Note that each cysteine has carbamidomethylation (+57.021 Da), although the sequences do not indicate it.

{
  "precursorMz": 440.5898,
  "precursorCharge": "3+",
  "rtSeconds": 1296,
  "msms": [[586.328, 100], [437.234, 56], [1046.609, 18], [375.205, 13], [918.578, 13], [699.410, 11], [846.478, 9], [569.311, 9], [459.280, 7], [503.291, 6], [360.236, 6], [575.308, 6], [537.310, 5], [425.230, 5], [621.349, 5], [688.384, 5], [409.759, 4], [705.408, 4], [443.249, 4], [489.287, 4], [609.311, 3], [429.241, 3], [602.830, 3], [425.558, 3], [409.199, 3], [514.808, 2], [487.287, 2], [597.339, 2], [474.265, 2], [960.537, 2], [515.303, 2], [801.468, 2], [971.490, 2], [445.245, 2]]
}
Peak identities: [(360.236, "y3"), (375.205, "internal-LNF"), (474.265, "b4"), (489.287, "y4"), (537.310, "y9++"), (569.311, "y5-NH3"), (586.328, "y5"), (621.349, "b5"), (699.410, "y6"), (846.478, "y7"), (960.537, "b8")]
Best candidate: FVLNFIPEGKR
Confidence: 0.99
Close rivals: nothing close
Chemical formula: C63H98N16O15; Precursor error: +5.9 ppm; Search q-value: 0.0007

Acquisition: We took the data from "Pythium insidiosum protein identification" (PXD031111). Taxon: Pythium sp. PV So7. The digest was prepared with trypsin. Instrument of acquisition: Bruker Daltonics micrOTOF series.